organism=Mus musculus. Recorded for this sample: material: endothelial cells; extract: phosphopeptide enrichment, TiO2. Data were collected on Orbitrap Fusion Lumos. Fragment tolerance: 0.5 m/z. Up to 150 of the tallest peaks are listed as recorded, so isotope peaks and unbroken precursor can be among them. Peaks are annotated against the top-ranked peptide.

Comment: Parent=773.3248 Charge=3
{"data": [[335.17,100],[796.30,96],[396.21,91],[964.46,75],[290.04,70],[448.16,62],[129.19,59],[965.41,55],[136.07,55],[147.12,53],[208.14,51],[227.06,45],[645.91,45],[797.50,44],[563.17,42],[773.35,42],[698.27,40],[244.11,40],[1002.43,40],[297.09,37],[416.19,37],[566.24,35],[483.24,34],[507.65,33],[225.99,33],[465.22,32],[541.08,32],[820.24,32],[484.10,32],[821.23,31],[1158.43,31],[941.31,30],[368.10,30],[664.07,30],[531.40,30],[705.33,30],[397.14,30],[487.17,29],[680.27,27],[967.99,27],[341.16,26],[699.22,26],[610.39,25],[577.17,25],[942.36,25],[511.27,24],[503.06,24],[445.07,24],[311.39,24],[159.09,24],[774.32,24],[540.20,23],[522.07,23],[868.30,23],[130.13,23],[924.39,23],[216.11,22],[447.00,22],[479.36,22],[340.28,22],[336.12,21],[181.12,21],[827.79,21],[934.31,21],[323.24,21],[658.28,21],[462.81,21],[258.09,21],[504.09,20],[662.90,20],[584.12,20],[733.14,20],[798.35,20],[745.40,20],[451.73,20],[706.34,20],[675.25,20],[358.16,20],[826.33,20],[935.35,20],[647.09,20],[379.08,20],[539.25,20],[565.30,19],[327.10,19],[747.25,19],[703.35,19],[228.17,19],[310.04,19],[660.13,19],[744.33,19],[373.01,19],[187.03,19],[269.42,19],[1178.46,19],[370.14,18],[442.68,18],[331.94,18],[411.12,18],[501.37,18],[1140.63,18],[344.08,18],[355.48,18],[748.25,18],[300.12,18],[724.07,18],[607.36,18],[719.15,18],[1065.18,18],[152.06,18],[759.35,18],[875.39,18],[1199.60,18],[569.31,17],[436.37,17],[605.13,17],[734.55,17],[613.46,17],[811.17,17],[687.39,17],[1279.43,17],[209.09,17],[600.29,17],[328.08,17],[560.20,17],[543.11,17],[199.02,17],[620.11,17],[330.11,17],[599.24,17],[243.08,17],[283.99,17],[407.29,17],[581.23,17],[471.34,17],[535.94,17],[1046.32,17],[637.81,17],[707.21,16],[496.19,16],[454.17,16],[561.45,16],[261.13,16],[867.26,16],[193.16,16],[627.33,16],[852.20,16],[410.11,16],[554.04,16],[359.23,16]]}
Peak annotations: {"147.12": "y1", "335.17": "y3", "448.16": "y4", "577.17": "y5", "705.33": "y6", "820.24": "y7", "934.31": "y8", "1178.46": "y10", "1279.43": "y11", "581.23": "b5", "796.30": "b7", "924.39": "b8", "462.81": "b8^2", "297.09": "b3-H3PO4", "396.21": "b4-H3PO4", "483.24": "b5-H3PO4", "563.17": "b5-H2O", "826.33": "b8-H3PO4", "471.34": "b9-H3PO4^2", "129.19": "a1", "698.27": "y12^2 or b7-H3PO4", "397.14": "b4-H3PO4 isotope", "797.50": "b7 isotope"}
Plausible peptides:
- RAS(+79.97)VSTNQDTDENDQELGMK (confidence 70%)
- RASVST(+79.97)NQDTDENDQELGMK (confidence 15%)
- RASVS(+79.97)TNQDTDENDQELGMK (confidence 10%)
Same sequence; the site is what is uncertain.
Protein match: 182 kDa tankyrase-1-binding protein (Tnks1bp1, P58871)
Neutral mass: 2316.953 Da